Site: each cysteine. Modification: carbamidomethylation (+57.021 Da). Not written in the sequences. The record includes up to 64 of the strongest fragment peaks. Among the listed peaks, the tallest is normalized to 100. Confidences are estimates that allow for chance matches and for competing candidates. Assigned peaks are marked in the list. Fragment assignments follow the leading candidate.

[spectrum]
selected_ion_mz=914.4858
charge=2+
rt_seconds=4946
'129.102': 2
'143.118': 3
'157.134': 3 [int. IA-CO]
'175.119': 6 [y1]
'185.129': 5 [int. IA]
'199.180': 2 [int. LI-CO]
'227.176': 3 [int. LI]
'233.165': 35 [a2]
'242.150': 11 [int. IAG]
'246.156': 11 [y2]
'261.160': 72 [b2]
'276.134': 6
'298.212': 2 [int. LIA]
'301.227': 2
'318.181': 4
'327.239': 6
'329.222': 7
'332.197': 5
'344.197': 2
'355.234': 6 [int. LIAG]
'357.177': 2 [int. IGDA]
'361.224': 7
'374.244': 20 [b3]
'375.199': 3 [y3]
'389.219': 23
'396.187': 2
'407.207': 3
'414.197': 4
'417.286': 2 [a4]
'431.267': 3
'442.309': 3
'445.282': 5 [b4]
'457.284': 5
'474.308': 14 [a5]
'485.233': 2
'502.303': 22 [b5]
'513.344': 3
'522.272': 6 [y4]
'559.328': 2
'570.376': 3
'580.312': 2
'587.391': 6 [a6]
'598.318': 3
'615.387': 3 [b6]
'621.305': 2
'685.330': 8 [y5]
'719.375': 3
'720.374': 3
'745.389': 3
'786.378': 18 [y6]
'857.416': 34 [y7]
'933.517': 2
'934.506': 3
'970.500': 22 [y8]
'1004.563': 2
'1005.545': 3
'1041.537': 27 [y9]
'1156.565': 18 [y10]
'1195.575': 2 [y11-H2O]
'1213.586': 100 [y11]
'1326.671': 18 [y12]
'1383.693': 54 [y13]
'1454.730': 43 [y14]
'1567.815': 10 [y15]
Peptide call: FLIAGIGDALATYFEAR 99%
Mods: none
Formula: C86H130N20O24
Precursor error: +0.2 ppm
Explained intensity: 83%
Bonds covered: 15 of 16
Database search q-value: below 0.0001
Species: Photorhabdus laumondii
Neutral mass: 1826.957 Da
Order not fixed by the main ion series: F1-L2

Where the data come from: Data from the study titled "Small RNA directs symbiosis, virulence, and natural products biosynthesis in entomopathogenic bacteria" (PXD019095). The origin of the sample is Photorhabdus laumondii. Proteolysis was carried out with trypsin. The mass spectrometer used for acquisition was Q Exactive.